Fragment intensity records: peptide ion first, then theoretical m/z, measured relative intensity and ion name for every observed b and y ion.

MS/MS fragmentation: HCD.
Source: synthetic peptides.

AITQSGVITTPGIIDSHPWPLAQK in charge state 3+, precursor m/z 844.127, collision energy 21
185.128; 12 "b2" / 286.176; 9 "b3" / 414.235; 7 "b4" / 501.267; 20 "b5" / 556.345; 4 "y5" / 558.288; 7 "b6" / 657.357; 25 "b7" / 770.441; 14 "b8" /
779.922; 34 "y14++" / 830.446; 29 "y15++" / 839.477; 7 "y7" / 871.488; 5 "b9" / 880.970; 75 "y16++" / 937.512; 100 "y17++" / 987.046; 18 "y18++" / 1015.557; 45 "y19++" /
1059.073; 46 "y20++" / 1063.568; 2 "y9" / 1123.102; 5 "y21++" / 1173.626; 7 "y22++" / 1558.838; 4 "y14"

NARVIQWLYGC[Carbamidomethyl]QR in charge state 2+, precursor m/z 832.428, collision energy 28
175.119; 100 "y1" / 186.087; 30 "b2" / 303.178; 33 "y2" / 342.188; 45 "b3" / 520.230; 52 "y4" / 554.341; 48 "b5" / 682.399; 33 "b6" / 683.293; 85 "y5" /
796.377; 76 "y6" / 868.479; 33 "b7" / 981.563; 79 "b8" / 982.456; 42 "y7" / 1110.515; 85 "y8" / 1144.626; 82 "b9" / 1201.648; 30 "b10" / 1223.599; 88 "y9" /
1322.667; 85 "y10"

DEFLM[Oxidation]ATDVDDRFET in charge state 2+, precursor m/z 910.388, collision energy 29
120.066; 3 "y1" / 245.077; 87 "b2" / 392.145; 88 "b3" / 505.229; 28 "b4" / 549.241; 1 "y9++" / 552.278; 19 "y4" / 652.265; 14 "b5" / 658.277; 4 "y11++" /
667.305; 33 "y5" / 714.819; 6 "y12++" / 723.302; 6 "b6" / 782.332; 38 "y6" / 788.353; 2 "y13++" / 881.400; 29 "y7" / 996.427; 44 "y8" / 1097.475; 71 "y9" /
1168.512; 100 "y10" / 1315.547; 49 "y11" / 1428.631; 12 "y12" / 1571.668; 2 "b13" / 1575.700; 2 "y13"

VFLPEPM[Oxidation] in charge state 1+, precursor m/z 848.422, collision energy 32
166.053; 6 "y1" / 247.144; 12 "b2" / 263.106; 100 "y2" / 360.228; 2 "b3" / 489.201; 15 "y4" / 602.285; 3 "y5"

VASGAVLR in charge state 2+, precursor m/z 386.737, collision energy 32
171.113; 23 "b2" / 175.119; 36 "y1" / 258.145; 2 "b3" / 288.203; 6 "y2" / 315.166; 7 "b4" / 386.203; 4 "b5" / 387.271; 16 "y3" / 458.309; 9 "y4" /
515.330; 23 "y5" / 602.362; 100 "y6" / 673.399; 51 "y7"

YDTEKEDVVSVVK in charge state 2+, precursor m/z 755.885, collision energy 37
147.113; 100 "y1" / 246.181; 75 "y2" / 279.098; 54 "b2" / 345.250; 14 "y3" / 380.145; 25 "b3" / 432.282; 30 "y4" / 531.350; 14 "y5" / 630.419; 12 "y6" /
637.283; 11 "b5" / 745.445; 14 "y7" / 766.325; 16 "b6" / 874.488; 38 "y8" / 881.352; 38 "b7" / 980.421; 32 "b8" / 1002.583; 21 "y9" / 1079.489; 12 "b9" /
1166.521; 9 "b10"

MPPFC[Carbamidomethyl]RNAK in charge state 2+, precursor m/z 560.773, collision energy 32
147.113; 10 "y1" / 218.150; 1 "y2" / 229.101; 10 "b2" / 326.153; 4 "b3" / 332.193; 1 "y3" / 398.200; 2 "y6++" / 446.727; 41 "y7++" / 495.253; 99 "y8++" /
648.325; 5 "y5" / 795.393; 10 "y6" / 892.446; 100 "y7" / 903.396; 2 "b7" / 974.434; 1 "b8" / 989.499; 13 "y8"